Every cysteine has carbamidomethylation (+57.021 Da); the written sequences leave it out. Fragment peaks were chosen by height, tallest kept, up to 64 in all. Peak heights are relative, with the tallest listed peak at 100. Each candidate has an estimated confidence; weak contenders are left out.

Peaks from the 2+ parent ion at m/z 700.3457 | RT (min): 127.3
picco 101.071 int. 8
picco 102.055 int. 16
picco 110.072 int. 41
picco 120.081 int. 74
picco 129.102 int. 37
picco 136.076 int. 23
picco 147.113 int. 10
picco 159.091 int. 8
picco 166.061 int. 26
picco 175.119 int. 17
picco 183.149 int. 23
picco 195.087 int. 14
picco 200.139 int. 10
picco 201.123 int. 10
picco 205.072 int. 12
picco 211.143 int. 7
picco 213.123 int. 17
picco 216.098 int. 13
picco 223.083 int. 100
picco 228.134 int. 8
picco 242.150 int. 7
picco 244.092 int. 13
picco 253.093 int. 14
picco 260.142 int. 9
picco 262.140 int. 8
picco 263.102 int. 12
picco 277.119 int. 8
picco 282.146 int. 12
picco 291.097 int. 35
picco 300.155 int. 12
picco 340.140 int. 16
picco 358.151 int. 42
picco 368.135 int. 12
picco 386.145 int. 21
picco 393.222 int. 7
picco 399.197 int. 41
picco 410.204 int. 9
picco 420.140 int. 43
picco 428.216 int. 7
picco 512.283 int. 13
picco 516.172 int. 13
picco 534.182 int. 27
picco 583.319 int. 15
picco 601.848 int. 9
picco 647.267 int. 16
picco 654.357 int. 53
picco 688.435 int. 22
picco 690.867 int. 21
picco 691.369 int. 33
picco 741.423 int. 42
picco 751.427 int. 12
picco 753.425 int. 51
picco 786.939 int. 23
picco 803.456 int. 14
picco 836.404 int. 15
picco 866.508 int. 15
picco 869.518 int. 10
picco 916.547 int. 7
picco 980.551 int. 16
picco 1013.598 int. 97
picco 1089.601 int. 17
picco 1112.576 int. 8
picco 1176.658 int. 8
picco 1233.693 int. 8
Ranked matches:
1. (fo)-DFENLVAAIHDK - 75%
Peak labels: {"147.11": "y1", "262.14": "y2", "399.20": "y3", "512.28": "y4", "583.32": "y5", "654.36": "y6", "753.43": "y7", "866.51": "y8", "980.55": "y9", "291.10": "b2", "420.14": "b3", "534.18": "b4", "647.27": "b5", "129.10": "y1-H2O", "516.17": "b4-H2O", "263.10": "a2", "242.15": "VAA internal", "393.22": "AAIH internal", "102.06": "imm(E)", "110.07": "imm(H)", "120.08": "imm(F)"}

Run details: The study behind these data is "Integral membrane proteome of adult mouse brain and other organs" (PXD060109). This one is from Mus musculus. Sample conditions: genotype: wild type; material: kidney; extract: integral membrane fraction (carbonate-extracted); time: adult. Protease: trypsin.